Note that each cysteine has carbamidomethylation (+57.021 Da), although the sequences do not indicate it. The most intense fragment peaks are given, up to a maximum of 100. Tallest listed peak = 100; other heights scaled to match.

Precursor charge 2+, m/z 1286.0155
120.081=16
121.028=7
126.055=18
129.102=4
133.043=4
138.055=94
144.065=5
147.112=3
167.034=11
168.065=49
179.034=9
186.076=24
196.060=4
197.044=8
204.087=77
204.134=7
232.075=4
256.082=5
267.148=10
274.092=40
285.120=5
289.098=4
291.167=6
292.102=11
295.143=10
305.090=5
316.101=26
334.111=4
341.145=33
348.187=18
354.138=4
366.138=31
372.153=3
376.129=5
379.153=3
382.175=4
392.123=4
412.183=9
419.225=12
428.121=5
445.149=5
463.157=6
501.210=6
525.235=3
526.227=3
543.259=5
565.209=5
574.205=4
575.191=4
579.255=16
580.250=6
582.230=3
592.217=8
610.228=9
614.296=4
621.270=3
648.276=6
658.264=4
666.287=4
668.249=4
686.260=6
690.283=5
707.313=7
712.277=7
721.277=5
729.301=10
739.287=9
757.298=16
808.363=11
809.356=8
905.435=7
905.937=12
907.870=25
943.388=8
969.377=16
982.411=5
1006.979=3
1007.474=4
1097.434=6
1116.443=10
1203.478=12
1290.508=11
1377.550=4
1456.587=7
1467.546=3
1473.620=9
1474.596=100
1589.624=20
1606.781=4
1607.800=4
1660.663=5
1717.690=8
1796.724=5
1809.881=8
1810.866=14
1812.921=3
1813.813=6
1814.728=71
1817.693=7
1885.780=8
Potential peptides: {"FFSSGCAPGADPSSSFCTQ[+0.9840]CAGSGK": "55%"}
Measured neutral mass: 2570.016 Da
Fragment annotation: imm(F) 120.08, y1-H2O 129.10, imm(C(cam)) 133.04, y1 147.11, y2 204.13, CA internal 232.08, a2 267.15, GCA internal 289.10, y3 291.17, b2 295.14, SGC internal 305.09, PGAD internal 341.15, y4 348.19, SGCA internal 376.13, b3 382.18, SSGC internal 392.12, y5 419.23, b5 526.23, y6 579.26, a6 658.26, b6-H2O 668.25, b6 686.26, y7-H2O 690.28, a7 729.30, b7-H2O 739.29, b7 757.30, y8 809.36, y18++ 907.87, y19++ 943.39, y9 969.38, b10 982.41, b11 1097.43, y10 1116.44, y11 1203.48, y12 1290.51, y13 1377.55, y14-H2O 1456.59, y14 1474.60, y15 1589.62, y16 1660.66, y17 1717.69, y18-H2O 1796.72, y18 1814.73, y19 1885.78

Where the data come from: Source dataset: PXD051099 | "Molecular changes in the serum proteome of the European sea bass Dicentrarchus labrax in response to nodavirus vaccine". Organism: Dicentrarchus labrax. Sample details: material: blood serum. The digest was prepared with trypsin. Tandem mass spectra were obtained on Orbitrap Exploris 480.